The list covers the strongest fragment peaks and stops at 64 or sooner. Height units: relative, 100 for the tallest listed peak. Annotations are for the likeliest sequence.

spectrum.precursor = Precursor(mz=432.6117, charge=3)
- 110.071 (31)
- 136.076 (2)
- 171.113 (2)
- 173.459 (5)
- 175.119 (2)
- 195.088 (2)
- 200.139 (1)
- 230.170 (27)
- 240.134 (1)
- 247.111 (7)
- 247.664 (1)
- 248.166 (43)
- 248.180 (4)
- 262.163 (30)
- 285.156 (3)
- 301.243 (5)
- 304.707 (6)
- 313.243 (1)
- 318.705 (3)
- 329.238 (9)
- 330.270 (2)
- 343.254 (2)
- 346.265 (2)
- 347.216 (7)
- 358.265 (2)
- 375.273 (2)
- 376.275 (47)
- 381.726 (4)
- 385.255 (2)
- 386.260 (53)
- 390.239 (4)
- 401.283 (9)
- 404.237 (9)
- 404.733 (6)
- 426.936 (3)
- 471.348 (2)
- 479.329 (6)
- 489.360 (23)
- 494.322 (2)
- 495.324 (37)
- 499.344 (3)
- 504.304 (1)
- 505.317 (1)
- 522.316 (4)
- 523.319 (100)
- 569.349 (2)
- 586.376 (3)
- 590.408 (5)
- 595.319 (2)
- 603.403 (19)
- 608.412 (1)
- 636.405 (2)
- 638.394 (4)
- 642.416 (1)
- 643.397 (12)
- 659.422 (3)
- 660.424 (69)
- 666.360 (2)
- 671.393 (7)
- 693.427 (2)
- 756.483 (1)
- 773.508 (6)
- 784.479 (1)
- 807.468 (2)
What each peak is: 110.071 imm H, 171.113 IG internal, 195.088 GH internal, 230.170 intact tag, 262.163 b3++, 285.156 IGN internal, 301.243 a1, 318.705 b4++, 329.238 b1, 347.216 b5++, 358.265 a2, 376.275 y1, 386.260 b2, 404.237 b6++, 426.936 parent-NH3+++, 471.348 y2-H2O, 489.360 y2, 495.324 a3, 523.319 b3, 586.376 y3-NH3, 603.403 y3, 608.412 a4, 636.405 b4, 642.416 y4-H2O, 643.397 y4-NH3, 660.424 y4, 693.427 b5, 756.483 y5-NH3, 773.508 y5, 807.468 b6
Plausible peptides:
* [TMT6plex]-VGHIGNLK[TMT6plex], 0.99
Modifications: a TMT 6/10/11-plex tag on the N-terminus and a TMT 6/10/11-plex tag on K8 | Precursor mass error: +0.4 ppm | Explained intensity: 77% | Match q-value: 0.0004 | Measured neutral mass: 1294.813 Da | Residues the ladder does not order: none

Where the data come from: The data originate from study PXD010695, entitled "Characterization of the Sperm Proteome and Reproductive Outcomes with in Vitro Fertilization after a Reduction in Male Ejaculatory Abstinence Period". The origin of the sample is Homo sapiens. Experimental condition: material: sperm from semen; clinical group: normal. Protein digestion was performed with trypsin. Run on Orbitrap Fusion, fragmented with HCD.